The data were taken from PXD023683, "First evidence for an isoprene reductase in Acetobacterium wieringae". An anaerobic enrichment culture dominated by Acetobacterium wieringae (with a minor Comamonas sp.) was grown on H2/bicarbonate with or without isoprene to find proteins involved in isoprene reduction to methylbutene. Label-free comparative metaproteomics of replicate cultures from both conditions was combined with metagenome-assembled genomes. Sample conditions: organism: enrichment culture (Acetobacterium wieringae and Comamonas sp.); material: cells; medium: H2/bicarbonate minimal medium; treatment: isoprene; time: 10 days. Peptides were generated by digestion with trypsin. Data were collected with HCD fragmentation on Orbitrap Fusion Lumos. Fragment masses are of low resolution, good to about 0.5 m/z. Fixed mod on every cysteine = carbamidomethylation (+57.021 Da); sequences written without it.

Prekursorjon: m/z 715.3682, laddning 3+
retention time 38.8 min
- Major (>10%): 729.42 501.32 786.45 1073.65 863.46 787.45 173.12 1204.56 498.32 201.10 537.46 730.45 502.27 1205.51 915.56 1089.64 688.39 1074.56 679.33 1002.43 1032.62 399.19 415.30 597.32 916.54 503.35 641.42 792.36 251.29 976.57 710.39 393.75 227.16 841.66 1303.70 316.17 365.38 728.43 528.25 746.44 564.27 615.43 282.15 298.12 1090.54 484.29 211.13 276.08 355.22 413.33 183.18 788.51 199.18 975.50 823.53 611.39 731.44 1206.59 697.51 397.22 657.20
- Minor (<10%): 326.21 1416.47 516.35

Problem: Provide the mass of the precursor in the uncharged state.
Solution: 2143.083 Da, found by subtracting 1.00728 from the m/z and multiplying the difference by 3.

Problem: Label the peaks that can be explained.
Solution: y2 at 276.08, y4 at 501.32, y4++ at 251.29, y6 at 729.42, y6++ at 365.38, y7 at 786.45, y7++ at 393.75, y9 at 1002.43, y10 at 1089.64, y11 at 1204.56, y12 at 1303.70, b2 at 201.10, b3 at 316.17, b5 at 516.35, b7 at 728.43, b8 at 841.66, b10++ at 528.25, y4-NH3 at 484.29, b2-H2O at 183.18, b3-H2O at 298.12, b4-H2O at 399.19, b5-H2O at 498.32, b6-H2O at 597.32, b7-H2O at 710.39, b8-H2O at 823.53, b19-H2O++ at 976.57, a2 at 173.12, b6 or b12++ at 615.43, y4 13C at 502.27, y6 13C at 730.45, y7 13C at 787.45, y10 13C at 1090.54, y11 13C at 1205.51

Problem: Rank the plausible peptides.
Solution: TVDTVVLLVDSSEGPMPQTR (almost certain, 99%)

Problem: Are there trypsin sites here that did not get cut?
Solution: No, none.

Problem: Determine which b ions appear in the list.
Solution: b2, b3, b5, b7, b8 and b10.

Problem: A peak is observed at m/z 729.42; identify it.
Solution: Peak m/z 729.42 -> y6: the last 6 residues (PMPQTR), charge 1+.

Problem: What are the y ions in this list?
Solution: y2, y4, y6, y7, y9, y10, y11 and y12.